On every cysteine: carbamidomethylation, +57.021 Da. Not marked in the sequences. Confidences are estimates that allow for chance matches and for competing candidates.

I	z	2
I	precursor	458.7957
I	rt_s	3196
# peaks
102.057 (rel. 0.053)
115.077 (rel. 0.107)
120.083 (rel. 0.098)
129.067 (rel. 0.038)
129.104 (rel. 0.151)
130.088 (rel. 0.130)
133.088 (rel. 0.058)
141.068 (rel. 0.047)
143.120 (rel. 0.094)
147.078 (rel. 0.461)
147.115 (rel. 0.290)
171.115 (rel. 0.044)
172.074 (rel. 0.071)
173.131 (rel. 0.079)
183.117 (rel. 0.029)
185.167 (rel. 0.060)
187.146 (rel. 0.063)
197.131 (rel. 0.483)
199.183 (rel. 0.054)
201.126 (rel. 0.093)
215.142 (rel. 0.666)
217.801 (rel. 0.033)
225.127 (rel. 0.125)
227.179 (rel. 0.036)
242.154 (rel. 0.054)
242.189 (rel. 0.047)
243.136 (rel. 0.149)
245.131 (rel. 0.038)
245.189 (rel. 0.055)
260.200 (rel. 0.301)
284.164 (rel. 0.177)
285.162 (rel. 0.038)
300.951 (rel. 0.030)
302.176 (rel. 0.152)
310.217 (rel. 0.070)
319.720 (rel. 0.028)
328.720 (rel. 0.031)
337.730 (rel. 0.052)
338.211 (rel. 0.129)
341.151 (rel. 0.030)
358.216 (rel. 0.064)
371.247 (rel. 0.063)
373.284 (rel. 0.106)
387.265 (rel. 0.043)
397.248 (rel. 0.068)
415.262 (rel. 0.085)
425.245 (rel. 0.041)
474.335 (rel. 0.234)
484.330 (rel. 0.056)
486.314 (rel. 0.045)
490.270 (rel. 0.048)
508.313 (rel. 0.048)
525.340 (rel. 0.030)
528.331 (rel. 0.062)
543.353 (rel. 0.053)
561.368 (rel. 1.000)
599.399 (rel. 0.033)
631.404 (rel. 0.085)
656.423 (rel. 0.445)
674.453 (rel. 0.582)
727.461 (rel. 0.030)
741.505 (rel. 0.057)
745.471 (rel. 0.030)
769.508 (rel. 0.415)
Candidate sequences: {"ELLSTILK": "high, 99%"}
Modifications: none
Formula: C42H77N9O13
Calculated mass: 915.5641 Da
Precursor mass error: +13.9 ppm
Bonds covered: 6 of 7
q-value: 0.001
Protein match: GNAT family N-acetyltransferase (RAK27_05800, A0AAW9JS96)
Species: Carnobacterium maltaromaticum
Precursor neutral mass: 915.577 Da
Peaks accounted for:
| m/z | ion |
|---|---|
| 147.115 | y1 |
| 260.200 | y2 |
| 373.284 | y3 |
| 474.335 | y4 |
| 561.368 | y5 |
| 674.453 | y6 |
| 337.730 | y6++ |
| 243.136 | b2 |
| 129.104 | y1-H2O |
| 130.088 | y1-NH3 |
| 242.189 | y2-H2O |
| 543.353 | y5-H2O |
| 225.127 | b2-H2O |
| 338.211 | b3-H2O |
| 425.245 | b4-H2O |
| 102.057 | a1 |
| 215.142 | a2 |
| 173.131 | int. LS-CO |
| 183.117 | int. LS-H2O |
| 199.183 | int. LL-CO |
| 201.126 | int. LS |
| 227.179 | int. LL |
| 284.164 | int. LST-H2O |
| 302.176 | int. LST |
| 415.262 | int. LLST |

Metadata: Sample conditions: material: bacterial cells; medium: meat simulation medium; time: exponential growth phase. Enzymatic digestion was performed using trypsin. Instrument: Q Exactive HF-X (fragmentation by HCD).